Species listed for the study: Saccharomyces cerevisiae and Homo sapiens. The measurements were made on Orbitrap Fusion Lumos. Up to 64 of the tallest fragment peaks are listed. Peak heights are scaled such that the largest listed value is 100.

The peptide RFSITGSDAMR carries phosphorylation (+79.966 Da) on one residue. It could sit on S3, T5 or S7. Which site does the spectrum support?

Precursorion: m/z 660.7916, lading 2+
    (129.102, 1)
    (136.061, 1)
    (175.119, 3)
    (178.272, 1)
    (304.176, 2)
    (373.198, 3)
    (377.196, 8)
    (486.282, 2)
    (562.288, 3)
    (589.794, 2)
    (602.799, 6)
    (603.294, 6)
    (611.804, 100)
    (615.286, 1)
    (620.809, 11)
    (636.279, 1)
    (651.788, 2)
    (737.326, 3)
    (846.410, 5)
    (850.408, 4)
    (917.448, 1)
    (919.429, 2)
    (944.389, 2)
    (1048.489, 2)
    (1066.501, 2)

Evidence: y7 at 737.326 and y8 at 850.408. Fits S3. Does not fit T5. The ion evidence from y6 at 636.279, y7 at 737.326 and y8 at 850.408 matches a modified S3 and not a modification on S7. RFS[Phospho]ITGSDAMR, with S3 as the site.

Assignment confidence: firm, 99%
Ion assignments: 175.119 = y1; 377.196 = y3; 636.279 = y6; 737.326 = y7; 850.408 = y8; 304.176 = b2; 944.389 = b8; 919.429 = y9-H3PO4; 1066.501 = y10-H3PO4; 373.198 = b3-H3PO4; 486.282 = b4-H3PO4; 846.410 = b8-H3PO4; 917.448 = b9-H3PO4; 1048.489 = b10-H3PO4; 611.804 = prec-H3PO4^2; 651.788 = prec-H2O^2